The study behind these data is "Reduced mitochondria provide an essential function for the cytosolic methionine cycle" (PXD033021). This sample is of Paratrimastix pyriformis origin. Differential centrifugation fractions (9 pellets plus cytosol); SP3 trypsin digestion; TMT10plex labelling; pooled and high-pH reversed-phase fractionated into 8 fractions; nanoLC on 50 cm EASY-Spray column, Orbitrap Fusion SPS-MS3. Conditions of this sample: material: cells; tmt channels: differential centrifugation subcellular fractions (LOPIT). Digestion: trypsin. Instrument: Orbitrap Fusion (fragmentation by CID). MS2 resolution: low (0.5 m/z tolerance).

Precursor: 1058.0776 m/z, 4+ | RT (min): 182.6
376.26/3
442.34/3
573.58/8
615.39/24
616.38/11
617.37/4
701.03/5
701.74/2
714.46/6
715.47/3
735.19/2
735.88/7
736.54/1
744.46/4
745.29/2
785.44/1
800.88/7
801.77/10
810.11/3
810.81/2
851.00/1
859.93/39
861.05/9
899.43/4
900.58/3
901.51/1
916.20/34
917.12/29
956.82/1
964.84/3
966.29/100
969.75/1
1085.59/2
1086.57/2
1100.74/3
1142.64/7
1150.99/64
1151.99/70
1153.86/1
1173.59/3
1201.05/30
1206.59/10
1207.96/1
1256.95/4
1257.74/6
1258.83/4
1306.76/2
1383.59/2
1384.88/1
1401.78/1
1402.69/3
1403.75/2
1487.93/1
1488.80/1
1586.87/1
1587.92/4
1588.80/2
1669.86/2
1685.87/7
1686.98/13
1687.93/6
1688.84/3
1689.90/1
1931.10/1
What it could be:
1) [TMT6plex]-LVMPSNDVSDLSMVLVPTPTYGEIAGTLTVNAVPAAK[TMT6plex]: 90%
PTMs: a TMT 6/10/11-plex tag on the N-terminus and a TMT 6/10/11-plex tag on K37 | Molecular formula: C183[13C]8H316N42[15N]2O58S2 | Calculated mass: 4228.2781 Da | Bonds covered: 12 of 36 | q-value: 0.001 | Stretches of unproven order: L1-V2, P4-V8, S9-L11, M13-V14, P17-V30, N31-A32, P34-A36
Explained peaks: 1150.99: y21++, 859.93: b14++, 916.20: b15++, 615.39: y4+, 616.38: y4+ 13C, 573.58: b3+, 714.46: y5+, 701.03: b11++, 899.43: y7+, 1256.95: y23++, 744.46: b12++, 715.47: y5+ 13C, 442.34: b2+, 900.58: y7+ 13C, 376.26: y1+, 1085.59: b8+